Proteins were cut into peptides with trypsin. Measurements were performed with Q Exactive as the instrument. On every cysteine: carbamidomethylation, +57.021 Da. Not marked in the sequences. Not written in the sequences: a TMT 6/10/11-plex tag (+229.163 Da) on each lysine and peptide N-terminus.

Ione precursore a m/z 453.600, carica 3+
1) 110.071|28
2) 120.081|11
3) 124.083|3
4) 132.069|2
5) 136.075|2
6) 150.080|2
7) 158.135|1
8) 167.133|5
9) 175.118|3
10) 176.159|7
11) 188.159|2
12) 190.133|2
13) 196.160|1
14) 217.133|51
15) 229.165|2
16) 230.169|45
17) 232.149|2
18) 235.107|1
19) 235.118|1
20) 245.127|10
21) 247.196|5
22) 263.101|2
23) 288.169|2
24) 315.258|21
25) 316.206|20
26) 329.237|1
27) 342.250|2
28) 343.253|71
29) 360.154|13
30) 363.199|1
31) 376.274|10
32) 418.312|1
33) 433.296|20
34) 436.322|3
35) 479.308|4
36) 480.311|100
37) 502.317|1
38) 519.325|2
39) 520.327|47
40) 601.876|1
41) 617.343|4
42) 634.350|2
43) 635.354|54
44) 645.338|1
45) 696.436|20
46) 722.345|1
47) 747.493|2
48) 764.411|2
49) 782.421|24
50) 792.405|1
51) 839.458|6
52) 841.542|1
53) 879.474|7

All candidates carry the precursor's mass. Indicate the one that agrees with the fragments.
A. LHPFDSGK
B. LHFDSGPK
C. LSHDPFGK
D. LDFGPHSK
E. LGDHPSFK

Candidate A. b and y ion matches: 9 for A, 4 for B, 3 for C, 2 for D and 2 for E.

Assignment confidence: near certain
Ions assigned:
110.07	immonium H
120.08	immonium F
217.13	internal PF-CO
230.17	cleaved tag
235.11	internal FD-CO
235.12	internal HP
245.13	internal PF
263.10	internal FD
315.26	a1+
343.25	b1+
360.15	internal PFD
376.27	y1+
433.30	y2+
480.31	b2+
502.32	y3-H2O+
520.33	y3+
617.34	y4-H2O+
635.35	y4+
764.41	y5-H2O+
782.42	y5+
839.46	b5+
879.47	y6+